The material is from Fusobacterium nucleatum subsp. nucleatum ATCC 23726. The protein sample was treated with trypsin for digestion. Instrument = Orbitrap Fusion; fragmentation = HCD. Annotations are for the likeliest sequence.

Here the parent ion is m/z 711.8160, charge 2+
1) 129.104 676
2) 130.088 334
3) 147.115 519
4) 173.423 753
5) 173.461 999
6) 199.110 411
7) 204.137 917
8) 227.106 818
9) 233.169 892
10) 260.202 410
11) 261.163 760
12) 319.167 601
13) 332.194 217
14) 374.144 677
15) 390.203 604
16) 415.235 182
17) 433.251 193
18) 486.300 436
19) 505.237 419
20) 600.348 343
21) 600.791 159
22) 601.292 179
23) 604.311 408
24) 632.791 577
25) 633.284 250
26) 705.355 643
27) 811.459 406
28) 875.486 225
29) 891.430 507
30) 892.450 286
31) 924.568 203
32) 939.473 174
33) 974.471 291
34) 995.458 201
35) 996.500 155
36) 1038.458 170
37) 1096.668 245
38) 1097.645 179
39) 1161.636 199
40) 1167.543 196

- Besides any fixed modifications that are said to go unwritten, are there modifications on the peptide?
  Yes, oxidation on M5 and deamidation on N11.

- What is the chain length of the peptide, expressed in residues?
  A total of 13 residues.

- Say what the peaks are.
  y1 = 147.115, y2 = 204.137, y3 = 319.167, y4 = 390.203, y5 = 505.237, y6 = 604.311, y7 = 705.355, y8 = 891.430, y9 = 1038.458, y11²⁺ = 632.791, y1-H2O = 129.104, y1-NH3 = 130.088, y9-CH4SO = 974.471, y11-CH4SO²⁺ = 600.791, int. PEM[Oxidation] = 374.144, y11-CH4SO²⁺ iso1 = 601.292

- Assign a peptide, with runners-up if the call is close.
  ASPEM[Oxidation]WTVDAN[Deamidated]GK
Probability: 0.98

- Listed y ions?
  y1, y2, y3, y4, y5, y6, y7, y8, y9 and y11.

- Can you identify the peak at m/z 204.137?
  What appears at m/z 204.137 is y2, namely the last 2 residues (GK), charge 1+.